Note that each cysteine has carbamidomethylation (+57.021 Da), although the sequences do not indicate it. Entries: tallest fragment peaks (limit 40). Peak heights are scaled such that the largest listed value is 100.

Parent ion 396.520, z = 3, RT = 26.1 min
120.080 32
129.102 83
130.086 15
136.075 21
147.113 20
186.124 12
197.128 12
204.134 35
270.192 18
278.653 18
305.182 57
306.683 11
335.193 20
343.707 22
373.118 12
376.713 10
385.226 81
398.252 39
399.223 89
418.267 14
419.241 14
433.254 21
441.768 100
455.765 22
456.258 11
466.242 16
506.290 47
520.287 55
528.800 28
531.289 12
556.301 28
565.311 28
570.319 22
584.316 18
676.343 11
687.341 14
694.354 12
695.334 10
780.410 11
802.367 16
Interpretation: KCPDMHRPF
Estimated confidence: 90%
Lower-ranked matches: n/a
Molecular formula: C51H78N16O13S2; Share of listed intensity explained: 11%; Cleavages seen: 4 of 8; Source protein: Cystine/glutamate transporter (SLC7A11, Q9UPY5); Residues: 413-421; Species: Homo sapiens; Observed mass: 1186.538 Da; Order not fixed by the main ion series: K1-P3, R7-F9
Fragment ions: 120.080: imm. F, 556.301: y4, 278.653: y4²⁺, 802.367: y6, 419.241: y3, 687.341: y5

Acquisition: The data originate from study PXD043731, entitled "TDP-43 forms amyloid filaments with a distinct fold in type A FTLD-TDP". Species sampled: Homo sapiens. Sarkosyl-insoluble, pronase-treated TDP-43 filaments dissolved in HFIP, reduced, alkylated, chymotrypsin-digested, STAGE-tip fractionated; nanoLC C18 (HSS T3) on Orbitrap Eclipse, DDA HCD MS2. Digestion of the proteins employed chymotrypsin. Fragmentation by HCD; spectra measured on Orbitrap Eclipse.